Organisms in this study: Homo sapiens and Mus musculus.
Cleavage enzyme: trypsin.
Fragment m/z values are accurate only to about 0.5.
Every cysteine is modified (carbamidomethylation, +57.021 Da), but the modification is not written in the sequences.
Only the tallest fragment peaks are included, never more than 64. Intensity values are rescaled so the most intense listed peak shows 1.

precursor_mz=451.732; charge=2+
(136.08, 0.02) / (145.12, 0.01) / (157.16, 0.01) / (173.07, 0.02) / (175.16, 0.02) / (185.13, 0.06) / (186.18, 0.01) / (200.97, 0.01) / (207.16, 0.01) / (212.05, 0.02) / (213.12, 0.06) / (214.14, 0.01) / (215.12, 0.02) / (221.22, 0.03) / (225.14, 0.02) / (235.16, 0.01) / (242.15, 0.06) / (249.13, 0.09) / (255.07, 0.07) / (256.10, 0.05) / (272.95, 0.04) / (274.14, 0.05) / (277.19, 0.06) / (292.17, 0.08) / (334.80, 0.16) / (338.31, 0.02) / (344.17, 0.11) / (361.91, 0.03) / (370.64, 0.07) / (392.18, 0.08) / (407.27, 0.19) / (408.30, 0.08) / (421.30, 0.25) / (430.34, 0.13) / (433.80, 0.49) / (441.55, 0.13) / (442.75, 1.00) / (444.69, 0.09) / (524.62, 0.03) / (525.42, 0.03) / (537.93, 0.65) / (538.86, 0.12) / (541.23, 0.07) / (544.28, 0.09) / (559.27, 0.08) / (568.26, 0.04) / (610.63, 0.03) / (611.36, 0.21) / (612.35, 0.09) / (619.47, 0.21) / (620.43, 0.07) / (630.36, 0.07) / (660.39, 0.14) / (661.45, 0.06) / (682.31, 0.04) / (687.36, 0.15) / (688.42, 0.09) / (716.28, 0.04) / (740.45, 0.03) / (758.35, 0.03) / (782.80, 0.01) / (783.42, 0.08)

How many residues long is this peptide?
It has 9 residues.

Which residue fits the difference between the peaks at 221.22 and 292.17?
Taking the difference yields 70.95, in agreement with alanine (A), residue mass 71.04.

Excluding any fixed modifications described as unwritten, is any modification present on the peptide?
Yes, report carbamylation on the N-terminus.

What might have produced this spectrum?
(+43.01)-TQAPAVATT (0.90)

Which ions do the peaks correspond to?
- b1, 145.12
- y2, 221.22
- b2-H2O, 255.07
- y3-H2O, 274.14
- y3, 292.17
- b3, 344.17
- precursor-H2O²⁺, 442.75
- y6-H2O, 541.23
- y6, 559.27
- b6, 611.36
- y7, 630.36
- b7, 682.31
- y8-H2O, 740.45
- y8, 758.35
- b8, 783.42

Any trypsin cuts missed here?
Zero missed sites.

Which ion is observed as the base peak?
m/z 442.75 represents precursor-H2O²⁺, namely the whole peptide after loss of water.

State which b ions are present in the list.
b1, b3, b6, b7 and b8.